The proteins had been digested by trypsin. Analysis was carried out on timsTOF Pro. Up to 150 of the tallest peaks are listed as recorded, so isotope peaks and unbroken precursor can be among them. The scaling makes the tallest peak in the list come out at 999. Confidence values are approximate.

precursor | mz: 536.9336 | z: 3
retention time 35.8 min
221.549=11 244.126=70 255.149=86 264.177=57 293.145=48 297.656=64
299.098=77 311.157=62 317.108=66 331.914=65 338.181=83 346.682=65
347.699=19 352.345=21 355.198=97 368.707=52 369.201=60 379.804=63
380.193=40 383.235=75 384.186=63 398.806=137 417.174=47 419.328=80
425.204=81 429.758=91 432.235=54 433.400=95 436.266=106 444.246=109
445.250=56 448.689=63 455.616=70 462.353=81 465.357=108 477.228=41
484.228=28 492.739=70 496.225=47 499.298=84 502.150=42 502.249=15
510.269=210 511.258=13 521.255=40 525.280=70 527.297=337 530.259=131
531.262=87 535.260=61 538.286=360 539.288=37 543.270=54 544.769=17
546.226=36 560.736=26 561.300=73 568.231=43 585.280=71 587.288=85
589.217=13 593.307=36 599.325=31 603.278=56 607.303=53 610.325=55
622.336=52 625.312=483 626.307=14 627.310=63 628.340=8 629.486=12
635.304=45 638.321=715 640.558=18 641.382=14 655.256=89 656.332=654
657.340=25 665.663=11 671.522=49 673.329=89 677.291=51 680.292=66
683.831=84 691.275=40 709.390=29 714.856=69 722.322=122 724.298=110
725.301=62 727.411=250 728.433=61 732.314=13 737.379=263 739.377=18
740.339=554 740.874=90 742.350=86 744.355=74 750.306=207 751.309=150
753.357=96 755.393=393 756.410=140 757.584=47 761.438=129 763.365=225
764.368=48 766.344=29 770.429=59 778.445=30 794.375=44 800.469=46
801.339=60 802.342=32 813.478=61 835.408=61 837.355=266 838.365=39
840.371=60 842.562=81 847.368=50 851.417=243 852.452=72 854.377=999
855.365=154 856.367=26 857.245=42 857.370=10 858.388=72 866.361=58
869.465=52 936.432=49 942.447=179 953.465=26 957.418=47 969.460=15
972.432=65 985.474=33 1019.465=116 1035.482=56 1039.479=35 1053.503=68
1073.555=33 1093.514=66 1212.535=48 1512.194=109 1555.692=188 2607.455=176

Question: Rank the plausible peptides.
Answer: ELREQVNDSIDKY
Probability correct: 99%

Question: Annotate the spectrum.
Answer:
| m/z | ion |
|---|---|
| 293.145 | y2-NH3 |
| 299.098 | int NDS-H2O |
| 317.108 | int NDS |
| 369.201 | b6-H2O 2+ |
| 425.204 | y3 |
| 477.228 | y8 2+ |
| 484.228 | b8-NH3 2+ |
| 492.739 | b8 2+ |
| 510.269 | b4-H2O |
| 521.255 | y4-NH3 |
| 607.303 | y5-H2O |
| 625.312 | y5 |
| 628.340 | a5 |
| 638.321 | b5-H2O |
| 656.332 | b5 |
| 657.340 | b5 M+1 |
| 683.831 | y11 2+ |
| 722.322 | y6-H2O |
| 737.379 | b6-H2O |
| 740.339 | y6 |
| 755.393 | b6 |
| 837.355 | y7-NH3 |
| 838.365 | y7-NH3 M+1 |
| 851.417 | b7-H2O |
| 854.377 | y7 |
| 936.432 | y8-NH3 |
| 953.465 | y8 |
| 1053.503 | b9-H2O |

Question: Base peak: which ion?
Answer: At m/z 854.377 the ion is y7, which denotes the last 7 residues (NDSIDKY), charge 1+.